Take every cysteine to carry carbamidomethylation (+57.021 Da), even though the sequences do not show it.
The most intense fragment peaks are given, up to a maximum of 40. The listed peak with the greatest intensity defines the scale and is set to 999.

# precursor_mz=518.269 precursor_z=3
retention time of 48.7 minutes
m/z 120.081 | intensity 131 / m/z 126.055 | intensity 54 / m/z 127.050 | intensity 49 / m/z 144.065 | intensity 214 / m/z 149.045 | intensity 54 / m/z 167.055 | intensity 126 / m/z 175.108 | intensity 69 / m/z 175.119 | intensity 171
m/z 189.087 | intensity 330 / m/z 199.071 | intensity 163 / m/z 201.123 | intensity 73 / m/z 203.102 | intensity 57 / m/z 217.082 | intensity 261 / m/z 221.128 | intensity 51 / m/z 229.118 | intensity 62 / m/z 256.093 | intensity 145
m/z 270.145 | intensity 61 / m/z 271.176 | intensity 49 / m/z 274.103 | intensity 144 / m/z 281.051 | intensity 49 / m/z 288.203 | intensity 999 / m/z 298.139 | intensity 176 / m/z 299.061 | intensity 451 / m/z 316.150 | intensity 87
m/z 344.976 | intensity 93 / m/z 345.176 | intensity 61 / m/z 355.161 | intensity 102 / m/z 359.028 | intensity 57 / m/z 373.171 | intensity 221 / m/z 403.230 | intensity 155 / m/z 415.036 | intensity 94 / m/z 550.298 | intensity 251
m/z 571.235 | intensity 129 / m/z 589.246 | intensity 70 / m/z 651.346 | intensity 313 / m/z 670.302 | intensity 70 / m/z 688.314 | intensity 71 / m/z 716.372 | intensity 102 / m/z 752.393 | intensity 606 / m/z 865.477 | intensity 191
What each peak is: y1 +R (175.119), y2 +L (288.203), y3 +D (403.230), y4 +F (550.298), y5 +T (651.346), y6 +T (752.393), y7 +I (865.477), b2 +DT (217.082), b3 +V (316.150), b4 +G (373.171), b6 +SE (589.246), b7 +V (688.314), y2-NH3 (271.176), b2-H2O (199.071), b3-H2O (298.139), b4-H2O (355.161), b6-H2O (571.235), b7-H2O (670.302), a2 (189.087), a4 (345.176), int(TT-CO) (175.108), int(TV) (201.123), int(TT) (203.102), int(EV) (229.118), int(GSE-H2O) (256.093), int(GSE) (274.103), F immonium (120.081)
Proposed sequence: DTVGSEVITTFDLR
Certainty: 0.99
Other contenders: none found
Chemical formula: C67H109N17O25; Calculated monoisotopic mass: 1551.7781 Da; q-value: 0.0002; Protein match: S-ribosylhomocysteine lyase (luxS, C7GD57); Position in protein: 24-37; Order not fixed by the main ion series: D1-T2, S5-E6

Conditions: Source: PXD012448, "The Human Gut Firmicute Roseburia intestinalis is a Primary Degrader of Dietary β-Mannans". Source species: Roseburia intestinalis L1-82. Recorded for this sample: strain: L1-82; genome: PRJNA30005; medium: YCFA with 0.5% acetylated galactoglucomannan; time: mid-exponential phase. Cleaved with trypsin. Instrument = Q Exactive; fragmentation = HCD.